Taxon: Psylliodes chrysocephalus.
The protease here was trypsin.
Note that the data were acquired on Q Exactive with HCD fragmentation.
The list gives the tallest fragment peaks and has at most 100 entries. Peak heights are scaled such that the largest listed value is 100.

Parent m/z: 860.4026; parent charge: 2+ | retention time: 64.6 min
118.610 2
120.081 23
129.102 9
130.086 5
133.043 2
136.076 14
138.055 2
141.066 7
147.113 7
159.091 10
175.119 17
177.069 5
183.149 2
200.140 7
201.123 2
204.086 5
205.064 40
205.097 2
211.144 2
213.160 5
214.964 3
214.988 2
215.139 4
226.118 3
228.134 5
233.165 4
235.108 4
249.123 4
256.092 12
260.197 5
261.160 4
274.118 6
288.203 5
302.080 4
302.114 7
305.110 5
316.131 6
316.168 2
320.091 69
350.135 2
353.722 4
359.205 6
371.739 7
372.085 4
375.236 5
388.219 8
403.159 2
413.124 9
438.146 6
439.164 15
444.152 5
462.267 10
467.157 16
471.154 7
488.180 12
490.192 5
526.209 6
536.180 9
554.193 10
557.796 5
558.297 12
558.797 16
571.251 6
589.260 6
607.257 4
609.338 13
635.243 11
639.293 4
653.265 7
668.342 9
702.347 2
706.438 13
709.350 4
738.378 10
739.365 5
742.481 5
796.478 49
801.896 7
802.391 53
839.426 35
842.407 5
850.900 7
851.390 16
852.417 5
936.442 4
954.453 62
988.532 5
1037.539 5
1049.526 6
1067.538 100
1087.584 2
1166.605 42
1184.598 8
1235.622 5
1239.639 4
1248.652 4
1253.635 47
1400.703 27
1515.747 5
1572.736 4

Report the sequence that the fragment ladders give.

Converting the precursor at m/z 860.4026 (2+) to neutral mass gives 1718.791 Da.

Here is the y series, read from the C-terminus and starting from water plus a proton (19.018):
y1 175.119: +156.101 = R
y2 288.203: +113.084 = L/I
y3 375.236: +87.033 = S
y4 462.267: +87.031 = S
y5 609.338: +147.071 = F
y6 738.378: +129.040 = E
y7 839.426: +101.048 = T
y8 954.453: +115.027 = D
y9 1067.538: +113.085 = L/I
y10 1166.605: +99.067 = V
y11 1253.635: +87.030 = S
y12 1400.703: +147.068 = F
Between the last y ion and the whole peptide (MH+): 319.09 = a gap of unknown composition

b series, N-terminal residue first, counted from a proton (1.007):
b2 205.064: +204.057 = a mass that would fit G + M(+15.99)
b3 320.091: +115.027 = D
b4 467.157: +147.066 = F
b5 554.193: +87.036 = S
b6 653.265: +99.072 = V

Together the steps give (204.057 Da)DFSVLDTEFSSLR, with each open stretch written as its mass. L is written for L/I.

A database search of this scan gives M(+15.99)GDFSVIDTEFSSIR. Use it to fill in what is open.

204.057 = M(+15.99)G (calculated 204.057)
Peptide mass: 1718.782 Da (calculated).

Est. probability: 0.99
Fragment annotation:
120.081 F immonium
141.066 b2-CH4SO
175.119 y1
177.069 a2
201.123 internal SI
205.064 b2
213.160 internal VI
235.108 internal FS
256.092 b3-CH4SO
288.203 y2
302.080 b3-H2O
320.091 b3
350.135 internal DFS
375.236 y3
403.159 b4-CH4SO
439.164 a4
462.267 y4
467.157 b4
490.192 b5-CH4SO
536.180 b5-H2O
554.193 b5
589.260 b6-CH4SO
609.338 y5
635.243 b6-H2O
653.265 b6
702.347 b7-CH4SO
738.378 y6
839.426 y7
851.390 parent-H2O++
936.442 y8-H2O
954.453 y8
1049.526 y9-H2O
1067.538 y9
1166.605 y10
1235.622 y11-H2O
1253.635 y11
1400.703 y12